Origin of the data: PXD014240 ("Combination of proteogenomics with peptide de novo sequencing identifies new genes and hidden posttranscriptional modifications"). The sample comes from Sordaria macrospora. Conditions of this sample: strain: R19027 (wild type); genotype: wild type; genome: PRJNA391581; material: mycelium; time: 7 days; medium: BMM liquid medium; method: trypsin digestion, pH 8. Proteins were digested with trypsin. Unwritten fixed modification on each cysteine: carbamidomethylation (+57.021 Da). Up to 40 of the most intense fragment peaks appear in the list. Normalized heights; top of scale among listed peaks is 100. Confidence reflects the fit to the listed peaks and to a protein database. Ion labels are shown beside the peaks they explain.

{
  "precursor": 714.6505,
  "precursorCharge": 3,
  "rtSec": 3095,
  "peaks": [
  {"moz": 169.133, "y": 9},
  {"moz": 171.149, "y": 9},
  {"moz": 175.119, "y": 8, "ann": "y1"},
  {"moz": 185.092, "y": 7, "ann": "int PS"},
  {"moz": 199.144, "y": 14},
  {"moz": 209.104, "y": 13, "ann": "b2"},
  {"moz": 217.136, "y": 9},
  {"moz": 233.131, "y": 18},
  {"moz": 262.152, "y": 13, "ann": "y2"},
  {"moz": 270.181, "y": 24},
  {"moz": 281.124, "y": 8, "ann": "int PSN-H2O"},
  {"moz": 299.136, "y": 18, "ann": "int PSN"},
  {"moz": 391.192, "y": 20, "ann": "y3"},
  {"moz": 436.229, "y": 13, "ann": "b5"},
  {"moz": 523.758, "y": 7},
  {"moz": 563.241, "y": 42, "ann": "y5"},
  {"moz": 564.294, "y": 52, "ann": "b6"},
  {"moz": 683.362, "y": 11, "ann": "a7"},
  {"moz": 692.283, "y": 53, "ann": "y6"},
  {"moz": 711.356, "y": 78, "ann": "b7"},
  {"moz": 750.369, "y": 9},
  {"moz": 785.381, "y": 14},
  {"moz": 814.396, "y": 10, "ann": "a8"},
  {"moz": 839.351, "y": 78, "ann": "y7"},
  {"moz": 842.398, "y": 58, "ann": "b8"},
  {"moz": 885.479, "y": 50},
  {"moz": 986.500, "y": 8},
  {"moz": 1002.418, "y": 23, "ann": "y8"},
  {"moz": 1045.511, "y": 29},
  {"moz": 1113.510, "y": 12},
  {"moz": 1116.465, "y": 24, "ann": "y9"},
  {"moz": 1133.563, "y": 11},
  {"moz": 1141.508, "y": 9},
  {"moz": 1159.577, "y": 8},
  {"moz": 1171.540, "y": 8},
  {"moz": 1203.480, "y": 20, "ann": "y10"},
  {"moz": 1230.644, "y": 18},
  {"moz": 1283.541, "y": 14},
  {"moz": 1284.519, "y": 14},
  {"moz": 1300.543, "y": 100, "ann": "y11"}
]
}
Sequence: AHAGVQFMPSNYFEGDESR (very high)
Chemical formula: C93H132N26O31S; Calculated monoisotopic mass: 2140.9273 Da; Precursor mass error: +1.1 ppm; Explained intensity: 69%; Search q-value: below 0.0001; Neutral mass: 2140.930 Da; Specificity: one end was not made by the enzyme; Order not fixed by the main ion series: A1-H2, A3-V5, G15-D16